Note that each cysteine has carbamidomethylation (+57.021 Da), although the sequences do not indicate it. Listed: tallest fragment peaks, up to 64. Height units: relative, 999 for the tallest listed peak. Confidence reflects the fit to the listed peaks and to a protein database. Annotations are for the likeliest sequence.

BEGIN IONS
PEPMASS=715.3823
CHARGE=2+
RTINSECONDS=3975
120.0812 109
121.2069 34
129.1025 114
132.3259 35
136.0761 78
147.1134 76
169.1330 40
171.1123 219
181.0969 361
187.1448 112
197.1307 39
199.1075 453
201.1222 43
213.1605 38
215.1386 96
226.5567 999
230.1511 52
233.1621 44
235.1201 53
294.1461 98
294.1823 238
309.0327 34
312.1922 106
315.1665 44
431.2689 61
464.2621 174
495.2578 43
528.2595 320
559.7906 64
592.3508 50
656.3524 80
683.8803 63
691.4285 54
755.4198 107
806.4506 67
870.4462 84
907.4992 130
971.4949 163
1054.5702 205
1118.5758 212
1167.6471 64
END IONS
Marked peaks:
120.0812  imm(F)
129.1025  y1-H2O
147.1134  y1
171.1123  a2
181.0969  b2-H2O
187.1448  internal TI-CO
199.1075  b2
215.1386  internal TI
230.1511  y2-CH4SO
235.1201  internal PH
294.1461  y2
294.1823  b3-H2O
312.1922  b3
464.2621  y4-CH4SO
528.2595  y4
559.7906  y9++
656.3524  y5
691.4285  y6-CH4SO
755.4198  y6
806.4506  y7-CH4SO
870.4462  y7
907.4992  y8-CH4SO
971.4949  y8
1054.5702  y9-CH4SO
1118.5758  y9
1167.6471  y10-CH4SO
ID: PTIFTDVKPHM(ox)K
Assignment confidence: secure
Elemental formula: C65H104N16O18S
Calculated monoisotopic mass: 1428.7435 Da
Error: +4.6 ppm
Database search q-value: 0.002
Observed mass: 1428.750 Da
Order not fixed by the main ion series: P1-T2, P9-H10

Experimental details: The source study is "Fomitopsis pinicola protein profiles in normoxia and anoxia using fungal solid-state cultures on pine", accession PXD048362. The biological source of the sample is Fomitopsis pinicola. The proteins underwent trypsin digestion. The instrument was Orbitrap Exploris 480.